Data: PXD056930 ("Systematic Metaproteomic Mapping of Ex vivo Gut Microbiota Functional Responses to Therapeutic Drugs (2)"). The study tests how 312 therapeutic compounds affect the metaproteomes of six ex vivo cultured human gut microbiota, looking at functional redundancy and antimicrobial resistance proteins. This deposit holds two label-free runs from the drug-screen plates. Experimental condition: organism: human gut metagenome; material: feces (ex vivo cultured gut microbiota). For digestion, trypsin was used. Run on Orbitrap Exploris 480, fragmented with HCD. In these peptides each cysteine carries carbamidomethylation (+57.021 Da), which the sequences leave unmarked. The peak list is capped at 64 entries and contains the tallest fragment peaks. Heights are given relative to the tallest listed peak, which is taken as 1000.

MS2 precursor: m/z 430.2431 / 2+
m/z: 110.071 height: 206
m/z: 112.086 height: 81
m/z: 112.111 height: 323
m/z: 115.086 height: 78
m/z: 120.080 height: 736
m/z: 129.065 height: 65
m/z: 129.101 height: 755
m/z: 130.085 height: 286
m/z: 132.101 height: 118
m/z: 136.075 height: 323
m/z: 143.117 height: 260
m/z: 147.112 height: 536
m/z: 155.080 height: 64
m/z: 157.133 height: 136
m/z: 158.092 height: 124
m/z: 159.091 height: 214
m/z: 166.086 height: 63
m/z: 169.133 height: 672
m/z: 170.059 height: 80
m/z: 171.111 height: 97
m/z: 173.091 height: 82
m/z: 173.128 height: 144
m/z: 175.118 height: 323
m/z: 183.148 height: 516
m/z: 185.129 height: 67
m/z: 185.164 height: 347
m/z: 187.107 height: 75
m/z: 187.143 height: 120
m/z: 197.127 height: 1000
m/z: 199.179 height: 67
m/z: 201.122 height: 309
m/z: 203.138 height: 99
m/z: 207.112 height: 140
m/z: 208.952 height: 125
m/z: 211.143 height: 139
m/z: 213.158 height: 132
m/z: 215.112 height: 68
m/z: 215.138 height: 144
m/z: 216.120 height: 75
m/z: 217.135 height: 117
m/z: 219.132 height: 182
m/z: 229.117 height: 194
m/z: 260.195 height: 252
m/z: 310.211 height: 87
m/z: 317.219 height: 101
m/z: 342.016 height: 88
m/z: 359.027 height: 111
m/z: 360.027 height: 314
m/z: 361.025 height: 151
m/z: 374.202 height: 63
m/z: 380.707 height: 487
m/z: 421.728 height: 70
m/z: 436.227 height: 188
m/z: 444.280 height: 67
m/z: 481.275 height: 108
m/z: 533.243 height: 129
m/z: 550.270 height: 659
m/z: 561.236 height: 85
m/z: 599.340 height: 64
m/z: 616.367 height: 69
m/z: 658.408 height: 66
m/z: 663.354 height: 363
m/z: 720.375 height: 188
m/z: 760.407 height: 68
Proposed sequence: VPLNNFR (0.95)
Molecular formula: C39H62N12O10
Error: +0.5 ppm
Backbone bonds with an ion: 5 of 6
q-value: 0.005
Measured neutral mass: 858.472 Da
Residues whose order the peaks leave open: N5-F6
Annotated peaks:
y1: 175.12
y3: 436.23
y4: 550.27
y5: 663.35
y6: 760.41
y6 2+: 380.71
b2: 197.13
b3: 310.21
y1-NH3: 158.09
y4-NH3: 533.24
a2: 169.13
precursor-NH3 2+: 421.73
Imm-R-NH3: 112.09
Imm-F: 120.08